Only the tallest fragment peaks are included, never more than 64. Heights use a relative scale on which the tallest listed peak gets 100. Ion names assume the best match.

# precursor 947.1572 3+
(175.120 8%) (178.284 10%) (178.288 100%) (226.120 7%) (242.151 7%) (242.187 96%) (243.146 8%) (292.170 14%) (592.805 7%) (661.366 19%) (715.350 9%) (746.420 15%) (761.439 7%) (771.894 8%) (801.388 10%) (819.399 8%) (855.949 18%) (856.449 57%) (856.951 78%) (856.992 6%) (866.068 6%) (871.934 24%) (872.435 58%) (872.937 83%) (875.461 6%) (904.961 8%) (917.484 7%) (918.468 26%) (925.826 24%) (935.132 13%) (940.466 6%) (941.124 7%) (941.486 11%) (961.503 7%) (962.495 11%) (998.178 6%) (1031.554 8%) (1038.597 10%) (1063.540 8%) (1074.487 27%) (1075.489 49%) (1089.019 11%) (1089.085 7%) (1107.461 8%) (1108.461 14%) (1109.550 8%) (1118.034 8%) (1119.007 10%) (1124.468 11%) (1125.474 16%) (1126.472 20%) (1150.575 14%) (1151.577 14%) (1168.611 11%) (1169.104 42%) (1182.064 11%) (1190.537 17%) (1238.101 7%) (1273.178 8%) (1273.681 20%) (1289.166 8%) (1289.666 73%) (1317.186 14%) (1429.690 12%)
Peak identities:
y1	175.120
y8	746.420
y10	918.468
y11	1031.554
y12	1168.611
y14	1429.690
y14++	715.350
y15++	771.894
y22++	1169.104
b10++	592.805
b15++	904.961
b16++	961.503
y12-NH3	1151.577
p-CH4SO+++	925.826
p-NH3+++	941.486
Candidate peptides:
1. M(ox)LNKPVEELNIITC(cam)HLGN(deam)GGSVSAIR 0.85
2. none of these 0.15
Mods: oxidation on M1, carbamidomethylation on C14 and deamidation on N18; Chemical formula: C120H203N35O40S2; Share of listed intensity explained: 17%; Bonds covered: 9 of 25; Source protein: Acetate kinase (ackA, P0A6A5); Position in protein: 196-221; Protein's organism: Escherichia coli; Order not shown by the fragments: M1-K4, P5-N10, T13-C14, G17-N18, G19-I25

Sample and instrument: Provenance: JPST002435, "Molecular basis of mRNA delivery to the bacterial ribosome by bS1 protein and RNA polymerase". Origin (species): Escherichia coli. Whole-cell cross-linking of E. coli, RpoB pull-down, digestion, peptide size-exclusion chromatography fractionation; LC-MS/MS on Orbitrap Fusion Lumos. Recorded for this sample: fraction: peptide SEC fraction 7. Digestion protease: trypsin. The fragmentation method was HCD, and the measurements were made on Orbitrap Fusion Lumos.